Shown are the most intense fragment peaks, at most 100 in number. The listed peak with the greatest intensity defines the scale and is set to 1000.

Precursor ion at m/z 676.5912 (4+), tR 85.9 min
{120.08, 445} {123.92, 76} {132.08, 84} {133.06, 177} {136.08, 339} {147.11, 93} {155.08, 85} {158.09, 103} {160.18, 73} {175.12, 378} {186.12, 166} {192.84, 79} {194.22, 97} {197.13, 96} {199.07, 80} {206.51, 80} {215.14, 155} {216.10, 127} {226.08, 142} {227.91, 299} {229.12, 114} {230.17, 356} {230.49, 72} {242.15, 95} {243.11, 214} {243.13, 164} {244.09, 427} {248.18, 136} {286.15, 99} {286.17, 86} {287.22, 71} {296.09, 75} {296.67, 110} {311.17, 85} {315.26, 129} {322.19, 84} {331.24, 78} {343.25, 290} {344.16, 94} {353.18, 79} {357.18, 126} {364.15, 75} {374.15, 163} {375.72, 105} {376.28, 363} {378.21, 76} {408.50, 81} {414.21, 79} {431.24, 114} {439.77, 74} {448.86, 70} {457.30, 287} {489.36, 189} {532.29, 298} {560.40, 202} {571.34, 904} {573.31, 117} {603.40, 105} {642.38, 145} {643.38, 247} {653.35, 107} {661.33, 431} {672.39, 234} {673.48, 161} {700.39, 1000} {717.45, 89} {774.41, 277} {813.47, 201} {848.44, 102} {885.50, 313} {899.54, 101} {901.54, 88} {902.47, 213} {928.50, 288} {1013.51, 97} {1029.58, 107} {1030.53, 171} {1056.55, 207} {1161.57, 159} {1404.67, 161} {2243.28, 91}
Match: (tmt)-INNEIDQLMNQMQQIETQQR
Probability correct: 99%
Other contenders: none
Mods: a TMT 6/10/11-plex tag on the N-terminus | Explained intensity: 46% | Stretches of unproven order: L8-Q11
Peak annotations: y(1)-NH3 158.09 | y(1) 175.12 | whole tag 230.17 | y(2)-NH3 286.15 | a(1) 315.26 | b(1) 343.25 | int. NEI 357.18 | int. MNQ 374.15 | y(3)-NH3 414.21 | y(3) 431.24 | b(2) 457.30 | y(4) 532.29 | b(3) 571.34 | y(5) 661.33 | a(4) 672.39 | b(4) 700.39 | y(6) 774.41 | b(5) 813.47 | y(7) 902.47 | b(6) 928.50 | y(8)-NH3 1013.51 | y(8) 1030.53 | b(7) 1056.55 | y(9) 1161.57

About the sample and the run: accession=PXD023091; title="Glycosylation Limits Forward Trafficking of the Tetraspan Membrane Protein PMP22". The sample under study is from Homo sapiens. Experimental condition: strain: HEK293; material: cell lysate; treatment: anti-myc co-immunoprecipitation (PMP22 bait); extract: anti-myc immunoprecipitate; method: TMT 6-plex, MudPIT LC-MS/MS. Peptides were generated by digestion with trypsin. Spectra were acquired by HCD fragmentation.